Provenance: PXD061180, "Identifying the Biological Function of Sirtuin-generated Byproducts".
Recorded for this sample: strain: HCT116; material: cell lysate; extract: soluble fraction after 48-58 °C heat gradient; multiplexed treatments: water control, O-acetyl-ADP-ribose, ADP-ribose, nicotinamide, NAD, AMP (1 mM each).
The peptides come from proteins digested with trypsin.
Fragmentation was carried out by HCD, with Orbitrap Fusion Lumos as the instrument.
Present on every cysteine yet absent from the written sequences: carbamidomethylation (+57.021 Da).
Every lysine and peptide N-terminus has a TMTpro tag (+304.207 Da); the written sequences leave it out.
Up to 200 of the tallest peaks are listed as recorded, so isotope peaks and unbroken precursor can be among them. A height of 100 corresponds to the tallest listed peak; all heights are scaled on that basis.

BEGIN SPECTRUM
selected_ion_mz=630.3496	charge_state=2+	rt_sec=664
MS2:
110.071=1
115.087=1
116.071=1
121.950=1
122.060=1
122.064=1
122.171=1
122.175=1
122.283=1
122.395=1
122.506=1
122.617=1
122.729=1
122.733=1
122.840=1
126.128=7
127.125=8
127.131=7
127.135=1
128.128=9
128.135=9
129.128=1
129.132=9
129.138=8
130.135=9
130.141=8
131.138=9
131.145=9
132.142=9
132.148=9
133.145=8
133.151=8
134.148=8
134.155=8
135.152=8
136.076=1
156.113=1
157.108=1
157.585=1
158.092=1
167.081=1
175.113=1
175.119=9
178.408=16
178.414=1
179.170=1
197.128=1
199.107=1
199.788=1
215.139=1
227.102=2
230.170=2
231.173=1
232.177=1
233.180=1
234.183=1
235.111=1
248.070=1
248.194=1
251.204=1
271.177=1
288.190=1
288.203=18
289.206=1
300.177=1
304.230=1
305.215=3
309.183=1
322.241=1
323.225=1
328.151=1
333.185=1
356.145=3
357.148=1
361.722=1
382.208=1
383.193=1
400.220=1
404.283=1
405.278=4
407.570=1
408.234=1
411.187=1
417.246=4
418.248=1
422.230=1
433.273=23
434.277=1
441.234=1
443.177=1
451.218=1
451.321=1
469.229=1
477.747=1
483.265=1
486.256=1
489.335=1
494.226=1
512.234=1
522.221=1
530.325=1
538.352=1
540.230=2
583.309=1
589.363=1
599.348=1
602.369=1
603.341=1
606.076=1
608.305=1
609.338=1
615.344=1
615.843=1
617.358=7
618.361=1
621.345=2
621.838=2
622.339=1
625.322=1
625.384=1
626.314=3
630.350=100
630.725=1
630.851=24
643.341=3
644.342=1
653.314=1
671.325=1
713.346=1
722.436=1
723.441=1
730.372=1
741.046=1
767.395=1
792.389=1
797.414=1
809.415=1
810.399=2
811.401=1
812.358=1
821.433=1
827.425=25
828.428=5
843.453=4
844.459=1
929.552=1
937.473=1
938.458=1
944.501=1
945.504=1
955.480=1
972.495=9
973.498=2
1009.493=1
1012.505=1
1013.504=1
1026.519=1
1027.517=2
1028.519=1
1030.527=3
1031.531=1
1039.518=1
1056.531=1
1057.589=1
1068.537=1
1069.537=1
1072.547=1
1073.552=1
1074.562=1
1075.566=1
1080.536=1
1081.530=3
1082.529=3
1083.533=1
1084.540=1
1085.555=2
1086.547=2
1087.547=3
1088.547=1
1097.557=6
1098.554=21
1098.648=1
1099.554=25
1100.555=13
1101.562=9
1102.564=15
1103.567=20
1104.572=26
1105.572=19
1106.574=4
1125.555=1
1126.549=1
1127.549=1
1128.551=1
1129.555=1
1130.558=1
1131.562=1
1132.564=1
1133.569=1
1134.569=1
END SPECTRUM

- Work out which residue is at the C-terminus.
  R (arginine).

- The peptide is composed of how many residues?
  Residues: 8.

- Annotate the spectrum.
  - y1 +R, 175.119
- y2 +I, 288.203
- y3 +E, 417.246
- y5 +PE, 643.341
- y6 +S, 730.372
- y7 +P, 827.425
- b1 +Q, 433.273
- b2 +P, 530.325
- b3 +S, 617.358
- b5 +PE, 843.453
- b6 +E, 972.495
- y1-18, 157.108
- y1-17, 158.092
- y2-17, 271.177
- y3-17, 400.220
- y5-17, 626.314
- y6-17, 713.346
- y7-18, 809.415
- y7-17, 810.399
- b3-18, 599.348
- a1, 405.278
- a3, 589.363
- a6, 944.501
- prec-18^2+, 621.345
- prec-17^2+, 621.838
- prec^2+, 630.350
- internal-PEE, 356.145
- internal-PSPE, 411.187
- internal-SPEE, 443.177
- internal-PEEI, 469.229
- internal-PSPEE, 540.230
- internal-PSPEEI, 653.314
- intact tag, 305.215
- reporter ion, 126.128
- reporter ion, 127.125
- reporter ion, 127.131
- reporter ion, 127.135
- reporter ion, 128.128
- reporter ion, 128.135
- reporter ion, 129.128
- reporter ion, 129.132
- reporter ion, 129.138
- reporter ion, 130.135
- reporter ion, 130.141
- reporter ion, 131.138
- reporter ion, 131.145
- reporter ion, 132.142
- reporter ion, 132.148
- reporter ion, 133.145
- reporter ion, 133.151
- reporter ion, 134.148
- reporter ion, 134.155
- reporter ion, 135.152
- y2 M+1, 289.206
- internal-PEE M+1, 357.148
- y3 M+1, 418.248
- b1 M+1, 434.277
- b3 M+1, 618.361
- prec-17^2+ M+1, 622.339
- prec^2+ M+1, 630.851
- y5 M+1, 644.342
- y7-17 M+1, 811.401
- y7 M+1, 828.428
- b5 M+1, 844.459
- a6 M+1, 945.504
- b6 M+1, 973.498

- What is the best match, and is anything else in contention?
  QPSPEEIR
Assignment confidence: near certain

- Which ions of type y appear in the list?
  y1, y2, y3, y5, y6 and y7.

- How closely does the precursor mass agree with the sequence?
  m/z (calc) = 630.3494; error = +0.4 ppm.

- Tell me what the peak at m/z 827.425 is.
  Peak at m/z 827.425, assigned y7: the last 7 residues (PSPEEIR), charge 1+.